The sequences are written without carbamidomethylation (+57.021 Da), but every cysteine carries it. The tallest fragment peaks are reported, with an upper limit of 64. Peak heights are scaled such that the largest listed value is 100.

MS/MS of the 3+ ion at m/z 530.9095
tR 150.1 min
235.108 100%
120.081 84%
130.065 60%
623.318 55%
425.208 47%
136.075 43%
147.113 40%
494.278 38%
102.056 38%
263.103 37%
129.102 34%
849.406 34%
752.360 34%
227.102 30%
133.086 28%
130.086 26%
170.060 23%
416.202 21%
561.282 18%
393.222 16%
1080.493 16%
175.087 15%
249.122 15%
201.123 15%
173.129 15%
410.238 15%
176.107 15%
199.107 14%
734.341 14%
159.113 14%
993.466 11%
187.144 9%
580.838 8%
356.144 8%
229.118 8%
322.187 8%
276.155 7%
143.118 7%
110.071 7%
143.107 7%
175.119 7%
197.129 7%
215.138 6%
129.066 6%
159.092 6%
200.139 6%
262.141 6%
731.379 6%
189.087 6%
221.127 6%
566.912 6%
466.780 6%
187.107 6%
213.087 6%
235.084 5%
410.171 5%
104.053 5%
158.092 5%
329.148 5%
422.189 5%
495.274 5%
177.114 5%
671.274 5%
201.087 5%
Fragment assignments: 102.06 E immonium, 120.08 F immonium, 158.09 y1-NH3, 175.12 y1, 189.09 internal TS, 199.11 internal PE-CO, 221.13 internal FT-CO, 227.10 internal PE, 235.11 a2, 249.12 internal FT, 263.10 b2, 322.19 y2, 329.15 internal SGSP, 356.14 internal PEE, 393.22 y3, 410.17 b3, 416.20 y7-H2O(2+), 425.21 y7(2+), 494.28 y4, 623.32 y5, 734.34 y6-H2O, 752.36 y6, 849.41 y7, 993.47 y9, 1080.49 y10
Candidate: DFFTSGSPEETAFR
Match probability: 0.99
Lower-ranked matches: -
Cleavages seen: 11 of 13
Source protein: Dynamin-like GTPase OPA1, mitochondrial (OPA1, O60313)
Position in protein: 181-194
Organism: Homo sapiens
Measured neutral mass: 1589.707 Da
Stretches of unproven order: D1-F2, G6-S7

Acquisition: The sample is from Homo sapiens. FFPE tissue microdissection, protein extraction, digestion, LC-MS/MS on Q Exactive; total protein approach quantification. Conditions of this sample: material: colorectal tissue, microdissected cells (FFPE); clinical group: cancer. The peptides result from digestion with trypsin. Peptide fragmentation: HCD.